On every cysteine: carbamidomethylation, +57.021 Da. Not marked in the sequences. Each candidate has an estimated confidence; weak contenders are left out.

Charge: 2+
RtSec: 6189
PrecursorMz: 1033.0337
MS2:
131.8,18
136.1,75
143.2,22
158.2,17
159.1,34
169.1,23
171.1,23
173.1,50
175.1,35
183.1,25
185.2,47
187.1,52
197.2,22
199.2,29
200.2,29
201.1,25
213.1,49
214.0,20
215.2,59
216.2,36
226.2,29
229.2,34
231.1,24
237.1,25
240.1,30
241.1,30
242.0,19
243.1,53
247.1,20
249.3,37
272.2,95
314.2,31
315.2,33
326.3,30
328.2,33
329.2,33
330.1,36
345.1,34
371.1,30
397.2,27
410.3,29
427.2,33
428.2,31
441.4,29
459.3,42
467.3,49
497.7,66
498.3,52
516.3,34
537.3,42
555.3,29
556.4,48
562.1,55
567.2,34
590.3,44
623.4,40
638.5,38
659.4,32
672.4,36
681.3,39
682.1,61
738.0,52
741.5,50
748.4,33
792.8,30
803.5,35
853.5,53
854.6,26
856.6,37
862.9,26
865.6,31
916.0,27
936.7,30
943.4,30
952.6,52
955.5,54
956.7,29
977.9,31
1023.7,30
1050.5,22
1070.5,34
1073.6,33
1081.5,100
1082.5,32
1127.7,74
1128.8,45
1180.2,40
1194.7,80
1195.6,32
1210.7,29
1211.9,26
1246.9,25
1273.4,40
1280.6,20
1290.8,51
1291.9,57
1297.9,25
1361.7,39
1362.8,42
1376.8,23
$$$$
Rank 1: VLTNEFAYGDVDSVLGIPR (confidence 99%)
PTMs: none
Precursor error: +0.0 ppm
Intensity explained: 23%
Bond coverage: 12 of 18
From protein: NAD(P)H dehydrogenase (Quinone) (MSMEI_0277, I7FCX0)
Organism: Mycolicibacterium smegmatis
Order not fixed by the main ion series: V1-L2, N4-F6, S13-V14, L15-I17
Assigned peaks: 175.1 is y1 +R, 272.2 is y2 +P, 555.3 is y5 +LGI, 741.5 is y7 +SV, 856.6 is y8 +D, 955.5 is y9 +V, 1070.5 is y10 +D, 1127.7 is y11 +G, 1290.8 is y12 +Y, 1361.7 is y13 +A, 213.1 is b2 +VL, 314.2 is b3 +T, 158.2 is y1-NH3, 410.3 is b4-H2O, 185.2 is a2, 136.1 is Y immonium, 956.7 is y9 isotope, 1128.8 is y11 isotope, 1362.8 is y13 isotope

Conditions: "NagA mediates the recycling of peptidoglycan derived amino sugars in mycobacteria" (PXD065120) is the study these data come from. In terms of species, the sample is from Mycolicibacterium smegmatis. Sample conditions: material: whole cells; medium: Middlebrook 7H9; time: mid-exponential phase (OD600 0.8); genotype: wild type. Peptides were produced with trypsin as the protease. Spectrometer: Orbitrap Fusion. Fragment masses are of low resolution, good to about 0.5 m/z.